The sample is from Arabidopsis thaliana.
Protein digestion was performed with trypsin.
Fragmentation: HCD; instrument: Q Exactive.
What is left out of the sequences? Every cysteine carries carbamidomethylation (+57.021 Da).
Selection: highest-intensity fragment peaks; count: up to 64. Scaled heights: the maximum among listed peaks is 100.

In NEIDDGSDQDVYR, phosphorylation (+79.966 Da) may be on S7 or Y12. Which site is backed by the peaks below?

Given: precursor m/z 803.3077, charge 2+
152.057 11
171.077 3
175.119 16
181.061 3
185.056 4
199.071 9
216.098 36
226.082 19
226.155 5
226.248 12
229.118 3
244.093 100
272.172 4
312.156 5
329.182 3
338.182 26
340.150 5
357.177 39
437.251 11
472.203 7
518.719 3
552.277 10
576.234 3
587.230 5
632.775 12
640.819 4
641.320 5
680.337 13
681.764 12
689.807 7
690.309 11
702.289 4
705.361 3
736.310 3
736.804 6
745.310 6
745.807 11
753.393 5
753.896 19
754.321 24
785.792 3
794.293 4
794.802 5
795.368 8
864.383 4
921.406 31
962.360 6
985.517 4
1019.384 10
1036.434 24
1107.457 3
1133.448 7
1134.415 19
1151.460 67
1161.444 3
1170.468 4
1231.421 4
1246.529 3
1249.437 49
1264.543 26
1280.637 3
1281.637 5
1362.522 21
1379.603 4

Placement on S7 fits y2 at 338.182, y3 at 437.251 and y5 at 680.337; placement on Y12 does not. Assigned site S7: NEIDDGS[Phospho]DQDVYR.

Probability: 0.99
Marked peaks: 175.119: y1; 216.098: a2; 226.082: b2-H2O; 229.118: int(ID); 244.093: b2; 329.182: a3; 338.182: y2; 340.150: b3-NH3; 357.177: b3; 437.251: y3; 472.203: b4; 518.719: y9-H3PO4^2+; 552.277: y4; 576.234: y10-H3PO4^2+; 587.230: b5; 632.775: y11-H3PO4^2+; 680.337: y5; 681.764: y11^2+; 754.321: prec-H3PO4^2+; 795.368: y6; 864.383: y7-H3PO4; 921.406: y8-H3PO4; 962.360: y7; 1019.384: y8; 1036.434: y9-H3PO4; 1134.415: y9; 1151.460: y10-H3PO4; 1231.421: y10-H2O; 1249.437: y10; 1264.543: y11-H3PO4; 1362.522: y11